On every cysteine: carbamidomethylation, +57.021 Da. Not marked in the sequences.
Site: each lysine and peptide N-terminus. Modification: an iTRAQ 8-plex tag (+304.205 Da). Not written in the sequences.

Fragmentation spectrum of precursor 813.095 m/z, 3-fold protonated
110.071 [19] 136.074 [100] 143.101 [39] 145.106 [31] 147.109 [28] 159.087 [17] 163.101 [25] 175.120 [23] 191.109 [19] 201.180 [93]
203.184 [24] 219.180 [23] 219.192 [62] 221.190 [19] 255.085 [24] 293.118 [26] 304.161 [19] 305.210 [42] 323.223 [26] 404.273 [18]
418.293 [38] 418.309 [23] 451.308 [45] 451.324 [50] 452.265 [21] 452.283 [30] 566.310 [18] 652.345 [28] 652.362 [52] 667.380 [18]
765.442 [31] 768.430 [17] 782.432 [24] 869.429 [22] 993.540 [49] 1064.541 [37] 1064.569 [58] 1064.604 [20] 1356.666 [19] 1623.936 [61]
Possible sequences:
* FAEINNAYEVLSDSEK | 0.99
Modifications: only the fixed ones
Molecular formula: C94[13C]14H169N25[15N]2O36
Intensity explained: 32%
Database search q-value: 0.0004
Precursor neutral mass: 2436.263 Da
Stretches of unproven order: A2-E3, Y8-E9, V10-S12, S14-E15
Identified fragments:
451.324: y_1
667.380: y_3
782.432: y_4
452.283: b_1
652.362: b_3
765.442: b_4
993.540: b_6
1064.569: b_7
1356.666: b_9
136.074: immonium Y

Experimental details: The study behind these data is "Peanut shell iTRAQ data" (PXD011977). The sample comes from Arachis hypogaea. Experimental condition: run type: fraction series; material: shell; extract: high-pH reversed-phase peptide fraction; itraq channels: mixed treatment conditions. enzyme=trypsin. Data acquired on TripleTOF 5600.